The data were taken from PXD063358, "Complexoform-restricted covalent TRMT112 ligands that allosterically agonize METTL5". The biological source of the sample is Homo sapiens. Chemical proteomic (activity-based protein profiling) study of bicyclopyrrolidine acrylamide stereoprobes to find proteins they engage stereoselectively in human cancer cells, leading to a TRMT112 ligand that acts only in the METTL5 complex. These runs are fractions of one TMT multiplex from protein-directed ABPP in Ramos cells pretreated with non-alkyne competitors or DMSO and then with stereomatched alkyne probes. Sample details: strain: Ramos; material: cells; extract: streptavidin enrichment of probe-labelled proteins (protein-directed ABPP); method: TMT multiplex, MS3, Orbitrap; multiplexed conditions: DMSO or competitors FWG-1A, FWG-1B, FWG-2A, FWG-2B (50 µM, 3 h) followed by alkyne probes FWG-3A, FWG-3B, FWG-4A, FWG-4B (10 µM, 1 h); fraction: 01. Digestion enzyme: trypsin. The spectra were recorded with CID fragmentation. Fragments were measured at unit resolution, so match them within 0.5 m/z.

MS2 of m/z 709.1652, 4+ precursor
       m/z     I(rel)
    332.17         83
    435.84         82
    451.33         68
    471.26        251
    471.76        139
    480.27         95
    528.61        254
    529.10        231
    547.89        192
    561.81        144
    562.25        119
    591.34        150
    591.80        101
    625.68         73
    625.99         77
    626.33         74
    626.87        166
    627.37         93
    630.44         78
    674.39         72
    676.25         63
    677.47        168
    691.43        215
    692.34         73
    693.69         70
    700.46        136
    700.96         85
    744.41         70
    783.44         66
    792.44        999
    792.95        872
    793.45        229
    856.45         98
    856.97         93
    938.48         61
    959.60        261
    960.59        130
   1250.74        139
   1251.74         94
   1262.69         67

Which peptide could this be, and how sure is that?
  [TMTpro]-VLINGSAYQPSFASPNK[TMTpro]K[TMTpro] (confident, 99%)

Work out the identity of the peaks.
ion	m/z
y1	451.33
b7²⁺	480.27
y4²⁺	547.89
b8²⁺	561.81
y5²⁺	591.34
y6²⁺	626.87
b3	630.44
b10²⁺	674.39
y7²⁺	700.46
b4	744.41
y9²⁺	792.44
y10²⁺	856.45
y11²⁺	938.48
b7	959.60
b7 iso1	960.59
b9	1250.74
b9 iso1	1251.74

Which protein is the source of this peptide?
Isoform A of Protein SON (SON, P18583-2), residues 2089 to 2106.

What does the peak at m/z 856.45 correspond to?
m/z 856.45 is y10²⁺: the last 10 residues (QPSFASPNKK), charge 2+.

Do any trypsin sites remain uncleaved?
1 skipped, after K17.